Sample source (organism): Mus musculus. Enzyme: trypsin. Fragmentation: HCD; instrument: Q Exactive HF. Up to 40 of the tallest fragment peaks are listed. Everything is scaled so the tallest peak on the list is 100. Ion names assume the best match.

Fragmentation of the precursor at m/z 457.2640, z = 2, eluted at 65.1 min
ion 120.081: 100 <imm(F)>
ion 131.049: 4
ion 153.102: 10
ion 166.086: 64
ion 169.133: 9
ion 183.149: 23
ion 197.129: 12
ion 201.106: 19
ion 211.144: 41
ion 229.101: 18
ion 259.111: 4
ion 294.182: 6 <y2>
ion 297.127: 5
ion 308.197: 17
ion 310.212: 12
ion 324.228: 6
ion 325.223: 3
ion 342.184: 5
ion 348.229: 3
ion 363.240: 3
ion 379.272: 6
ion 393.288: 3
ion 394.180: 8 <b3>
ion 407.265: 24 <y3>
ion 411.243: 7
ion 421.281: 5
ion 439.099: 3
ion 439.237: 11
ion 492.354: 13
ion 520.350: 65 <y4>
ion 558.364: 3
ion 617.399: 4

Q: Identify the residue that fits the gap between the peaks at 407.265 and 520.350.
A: The gap is 113.085, which matches leucine or isoleucine (L/I), residue mass 113.084.

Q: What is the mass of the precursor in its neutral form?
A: Using (m/z − 1.00728) × 2, the mass is 912.513 Da.

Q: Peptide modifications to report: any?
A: Yes (oxidation on M3).

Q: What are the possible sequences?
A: VFM[Oxidation]IIFK
Est. probability: 85%
Other contenders: none of these, probability 15%

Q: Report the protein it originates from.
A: V-type proton ATPase 116 kDa subunit a 4 (Atp6v0a4, Q920R6), residues 591 to 597.

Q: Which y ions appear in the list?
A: y2, y3 and y4.